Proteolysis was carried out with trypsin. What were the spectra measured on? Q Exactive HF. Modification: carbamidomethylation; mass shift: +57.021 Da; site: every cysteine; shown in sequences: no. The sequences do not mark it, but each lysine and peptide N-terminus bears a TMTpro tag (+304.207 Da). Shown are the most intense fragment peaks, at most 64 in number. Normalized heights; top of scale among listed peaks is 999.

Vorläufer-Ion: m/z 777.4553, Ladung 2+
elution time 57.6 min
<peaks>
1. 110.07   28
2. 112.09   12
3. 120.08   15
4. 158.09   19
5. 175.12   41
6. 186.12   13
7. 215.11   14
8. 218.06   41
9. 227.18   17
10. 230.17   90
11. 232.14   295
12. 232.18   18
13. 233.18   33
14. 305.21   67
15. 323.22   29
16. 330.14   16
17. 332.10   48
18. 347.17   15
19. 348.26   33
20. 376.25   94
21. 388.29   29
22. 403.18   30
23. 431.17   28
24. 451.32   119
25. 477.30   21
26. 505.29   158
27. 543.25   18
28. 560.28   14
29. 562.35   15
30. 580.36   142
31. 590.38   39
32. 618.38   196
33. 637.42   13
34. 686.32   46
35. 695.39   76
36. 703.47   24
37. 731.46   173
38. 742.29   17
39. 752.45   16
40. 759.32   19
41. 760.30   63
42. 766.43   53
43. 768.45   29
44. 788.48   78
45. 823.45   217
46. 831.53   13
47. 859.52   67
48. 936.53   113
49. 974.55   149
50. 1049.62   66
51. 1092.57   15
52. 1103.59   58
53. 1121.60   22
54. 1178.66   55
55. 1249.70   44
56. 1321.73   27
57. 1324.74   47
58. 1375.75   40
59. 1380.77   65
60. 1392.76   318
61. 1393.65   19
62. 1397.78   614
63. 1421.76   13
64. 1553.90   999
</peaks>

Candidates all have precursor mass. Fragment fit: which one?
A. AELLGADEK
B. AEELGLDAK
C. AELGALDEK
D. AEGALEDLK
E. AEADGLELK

Choice A (AELLGADEK).

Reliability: confident
Assigned peaks: 305.21 is whole tag, 348.26 is a1, 376.25 is b1, 451.32 is y1, 477.30 is a2, 505.29 is b2, 562.35 is y2-H2O, 580.36 is y2, 590.38 is a3, 618.38 is b3, 695.39 is y3, 703.47 is a4, 731.46 is b4, 766.43 is y4, 768.45 is precursor-H2O++, 788.48 is b5, 823.45 is y5, 831.53 is a6, 859.52 is b6, 936.53 is y6, 974.55 is b7, 1049.62 is y7, 1103.59 is b8, 1178.66 is y8, 1553.90 is precursor